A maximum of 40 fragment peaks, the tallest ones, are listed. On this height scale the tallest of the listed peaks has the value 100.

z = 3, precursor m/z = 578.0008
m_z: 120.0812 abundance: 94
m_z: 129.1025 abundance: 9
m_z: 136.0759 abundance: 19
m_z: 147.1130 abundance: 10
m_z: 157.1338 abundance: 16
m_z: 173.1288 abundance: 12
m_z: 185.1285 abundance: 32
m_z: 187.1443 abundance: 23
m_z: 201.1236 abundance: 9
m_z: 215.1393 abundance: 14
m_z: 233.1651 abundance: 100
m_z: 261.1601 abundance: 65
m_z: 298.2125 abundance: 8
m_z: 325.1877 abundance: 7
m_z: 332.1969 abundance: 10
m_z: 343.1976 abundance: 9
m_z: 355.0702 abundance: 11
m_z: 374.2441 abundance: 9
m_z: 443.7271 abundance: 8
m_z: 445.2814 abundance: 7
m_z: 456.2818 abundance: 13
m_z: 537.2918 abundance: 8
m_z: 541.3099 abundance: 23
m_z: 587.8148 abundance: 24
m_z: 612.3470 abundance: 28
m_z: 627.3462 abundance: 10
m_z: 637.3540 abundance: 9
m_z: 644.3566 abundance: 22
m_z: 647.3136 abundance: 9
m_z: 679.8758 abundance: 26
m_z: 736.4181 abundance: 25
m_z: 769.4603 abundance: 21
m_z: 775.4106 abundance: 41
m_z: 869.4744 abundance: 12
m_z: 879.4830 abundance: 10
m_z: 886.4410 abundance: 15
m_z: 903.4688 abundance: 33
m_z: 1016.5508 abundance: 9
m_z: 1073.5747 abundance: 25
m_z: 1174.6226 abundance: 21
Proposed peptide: LFIALTGIQYAGSHLK (99%)
Molecular formula: C82H130N20O21
Calculated monoisotopic mass: 1730.9719 Da
Precursor error: +5.0 ppm
Intensity explained: 86%
Backbone bonds with an ion: 11 of 15
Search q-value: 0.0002
Measured neutral mass: 1730.981 Da
Interpreted peaks:
m_z: 120.0812 abundance: 94 annotation: F immonium
m_z: 129.1025 abundance: 9 annotation: y1-H2O
m_z: 136.0759 abundance: 19 annotation: Y immonium
m_z: 147.1130 abundance: 10 annotation: y1
m_z: 157.1338 abundance: 16 annotation: IA-CO internal
m_z: 173.1288 abundance: 12 annotation: ?
m_z: 185.1285 abundance: 32 annotation: IA internal
m_z: 187.1443 abundance: 23 annotation: LT-CO internal
m_z: 201.1236 abundance: 9 annotation: ?
m_z: 215.1393 abundance: 14 annotation: LT internal
m_z: 233.1651 abundance: 100 annotation: a2
m_z: 261.1601 abundance: 65 annotation: b2
m_z: 298.2125 abundance: 8 annotation: IAL internal
m_z: 325.1877 abundance: 7 annotation: ?
m_z: 332.1969 abundance: 10 annotation: FIA internal
m_z: 343.1976 abundance: 9 annotation: ALTG internal
m_z: 355.0702 abundance: 11 annotation: ?
m_z: 374.2441 abundance: 9 annotation: b3
m_z: 443.7271 abundance: 8 annotation: y8-NH3^2
m_z: 445.2814 abundance: 7 annotation: b4
m_z: 456.2818 abundance: 13 annotation: ?
m_z: 537.2918 abundance: 8 annotation: y10^2
m_z: 541.3099 abundance: 23 annotation: y5
m_z: 587.8148 abundance: 24 annotation: y11^2
m_z: 612.3470 abundance: 28 annotation: y6
m_z: 627.3462 abundance: 10 annotation: ?
m_z: 637.3540 abundance: 9 annotation: ?
m_z: 644.3566 abundance: 22 annotation: y12^2
m_z: 647.3136 abundance: 9 annotation: ?
m_z: 679.8758 abundance: 26 annotation: y13^2
m_z: 736.4181 abundance: 25 annotation: y14^2
m_z: 769.4603 abundance: 21 annotation: ?
m_z: 775.4106 abundance: 41 annotation: y7
m_z: 869.4744 abundance: 12 annotation: ?
m_z: 879.4830 abundance: 10 annotation: ?
m_z: 886.4410 abundance: 15 annotation: y8-NH3
m_z: 903.4688 abundance: 33 annotation: y8
m_z: 1016.5508 abundance: 9 annotation: y9
m_z: 1073.5747 abundance: 25 annotation: y10
m_z: 1174.6226 abundance: 21 annotation: y11

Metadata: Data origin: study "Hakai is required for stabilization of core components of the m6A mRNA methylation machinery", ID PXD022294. The biological source of the sample is Drosophila melanogaster. Sample details: strain: S2R+; material: cells; silac mix: Hakai knockdown (heavy) vs lacZ control knockdown (light), forward. The sample was digested using trypsin. Acquisition: HCD on Q Exactive Plus.